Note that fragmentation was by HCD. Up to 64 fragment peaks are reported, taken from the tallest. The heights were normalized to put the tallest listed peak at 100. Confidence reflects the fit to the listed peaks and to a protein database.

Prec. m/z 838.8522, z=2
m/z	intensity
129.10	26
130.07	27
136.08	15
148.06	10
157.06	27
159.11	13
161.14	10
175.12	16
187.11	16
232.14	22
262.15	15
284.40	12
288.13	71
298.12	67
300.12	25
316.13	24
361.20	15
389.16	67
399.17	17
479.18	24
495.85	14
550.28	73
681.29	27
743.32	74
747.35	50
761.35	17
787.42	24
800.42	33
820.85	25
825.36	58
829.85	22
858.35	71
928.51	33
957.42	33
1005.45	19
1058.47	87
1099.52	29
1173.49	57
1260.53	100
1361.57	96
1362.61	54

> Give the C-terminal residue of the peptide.
Arginine, written R.

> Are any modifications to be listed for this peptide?
Nope.

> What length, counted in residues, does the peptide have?
Peptide length = 14 residues.

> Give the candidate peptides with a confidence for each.
EWTSDTVDNEHMGR
Conf.: 0.99

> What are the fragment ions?
175.12 y1, 232.14 y2, 288.13 a2, 298.12 b2-H2O, 316.13 b2, 399.17 b3-H2O, 681.29 y12^2+, 743.32 y6, 829.85 parent-H2O^2+, 858.35 y7, 957.42 y8, 1058.47 y9, 1173.49 y10, 1260.53 y11, 1361.57 y12

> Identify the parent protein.
E3 ubiquitin-protein ligase PPP1R11 (PPP1R11, O60927), residues 42 to 55.

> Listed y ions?
y1, y2, y6, y7, y8, y9, y10, y11 and y12.

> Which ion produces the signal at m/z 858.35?
m/z 858.35, ion y7, the last 7 residues (DNEHMGR), charge 1+.